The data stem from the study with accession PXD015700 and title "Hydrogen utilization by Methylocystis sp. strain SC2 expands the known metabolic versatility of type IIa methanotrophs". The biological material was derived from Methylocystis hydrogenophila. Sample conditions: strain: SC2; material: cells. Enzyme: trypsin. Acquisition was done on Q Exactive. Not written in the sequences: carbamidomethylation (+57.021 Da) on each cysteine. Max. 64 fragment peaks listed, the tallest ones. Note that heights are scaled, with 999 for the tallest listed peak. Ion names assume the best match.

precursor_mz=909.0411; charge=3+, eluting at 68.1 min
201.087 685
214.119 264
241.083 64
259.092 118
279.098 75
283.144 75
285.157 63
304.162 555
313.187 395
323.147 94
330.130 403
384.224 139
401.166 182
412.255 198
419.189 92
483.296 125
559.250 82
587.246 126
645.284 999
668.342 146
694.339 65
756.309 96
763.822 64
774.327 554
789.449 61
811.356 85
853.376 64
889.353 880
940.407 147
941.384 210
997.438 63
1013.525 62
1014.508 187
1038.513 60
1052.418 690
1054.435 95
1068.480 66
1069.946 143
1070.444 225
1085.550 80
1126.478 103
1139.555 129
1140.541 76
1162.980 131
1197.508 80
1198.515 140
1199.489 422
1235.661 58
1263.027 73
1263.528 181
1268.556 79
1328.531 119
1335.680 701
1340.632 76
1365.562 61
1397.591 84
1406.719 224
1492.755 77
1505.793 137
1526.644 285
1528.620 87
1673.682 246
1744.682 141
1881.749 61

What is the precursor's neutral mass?
(m/z − 1.00728) × 3 = 2724.101 Da.

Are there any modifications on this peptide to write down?
No, there is none to report.

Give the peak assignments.
b2	201.09
internal EE-H2O	241.08
internal EE	259.09
internal YD	279.10
y2	304.16
y5++	323.15
b3	330.13
b4	401.17
y3	419.19
a5	559.25
b5	587.25
y5	645.28
y6-H2O	756.31
b14++	763.82
y6	774.33
y7	889.35
y15++	941.38
y8	1052.42
y18++	1069.95
y18++ M+1	1070.44
y19++	1162.98
y20++	1198.52
y9	1199.49
y21++	1263.03
y21++ M+1	1263.53
b12	1268.56
y10	1328.53
b13	1397.59
b14	1526.64
y14	1744.68
y15	1881.75

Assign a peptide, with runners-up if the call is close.
AEEAWSAVHATDEEFYDEPEDER
Match confidence: almost certain

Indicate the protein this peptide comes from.
Uncharacterized protein (F7D13_10630, A0ABX6ELJ1, Methylocystis rosea), residues 58 to 80.

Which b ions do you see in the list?
b2, b3, b4, b5, b12, b13 and b14.

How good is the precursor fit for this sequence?
Theoretical m/z 909.0439; mass error -3.1 ppm.